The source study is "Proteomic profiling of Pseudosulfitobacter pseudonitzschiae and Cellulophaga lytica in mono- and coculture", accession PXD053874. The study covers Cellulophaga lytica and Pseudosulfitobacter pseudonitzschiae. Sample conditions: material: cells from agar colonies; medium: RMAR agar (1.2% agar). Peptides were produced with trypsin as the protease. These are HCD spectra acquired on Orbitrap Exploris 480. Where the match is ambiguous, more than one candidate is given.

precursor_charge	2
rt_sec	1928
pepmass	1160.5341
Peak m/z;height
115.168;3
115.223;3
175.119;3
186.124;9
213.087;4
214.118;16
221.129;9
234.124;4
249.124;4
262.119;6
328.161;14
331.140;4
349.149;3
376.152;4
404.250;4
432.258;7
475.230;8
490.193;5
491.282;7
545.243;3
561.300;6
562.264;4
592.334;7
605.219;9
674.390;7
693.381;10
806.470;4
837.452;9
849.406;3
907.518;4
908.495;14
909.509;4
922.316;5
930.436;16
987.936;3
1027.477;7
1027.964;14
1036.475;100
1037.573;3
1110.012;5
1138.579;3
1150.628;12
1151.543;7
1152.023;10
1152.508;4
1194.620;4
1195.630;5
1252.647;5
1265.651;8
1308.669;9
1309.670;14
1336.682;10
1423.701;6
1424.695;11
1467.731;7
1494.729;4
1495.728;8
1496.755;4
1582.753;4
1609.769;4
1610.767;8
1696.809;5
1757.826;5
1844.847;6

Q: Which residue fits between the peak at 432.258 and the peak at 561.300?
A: The gap is 129.042, which matches glutamate (E), residue mass 129.043.

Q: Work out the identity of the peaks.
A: y1 +R 175.119 | y4 +SVA 432.258 | y5 +E 561.300 | y6 +L 674.390 | y7 +Y 837.452 | y8 +A 908.495 | y10 +NK 1150.628 | y11 +D 1265.651 | y12 +A 1336.682 | y13 +M 1467.731 | y14 +D 1582.753 | y15 +N 1696.809 | y16²⁺ +Y 930.436 | y17²⁺ +D 987.936 | y18²⁺ +P 1036.475 | y19²⁺ +F 1110.012 | b2 +TF 249.124 | y18-H2O²⁺ 1027.477 | y18-NH3²⁺ 1027.964 | b3-H2O 328.161 | a2 221.129 | precursor-H2O²⁺ 1151.543 | precursor-NH3²⁺ 1152.023 | int. PD 213.087 | int. PDY 376.152 | int. PDYN 490.193 | int. PDYND 605.219

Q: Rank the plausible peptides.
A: TFPDYNDMADNKAYLESVAR (confidence 99%)
Probable second peptide in the scan: NVNFSFDADGGGTETLTTSGTVK (2+, m/z 1159.54): b2 214.118 | y4 404.250 | b4 475.230 | y5 491.282 | b5 562.264 | y6 592.334 | y7 693.381 | y9 907.518 | y12 1194.620 | y14 1308.669 | y15 1423.701 | y16 1494.729 | y17 1609.769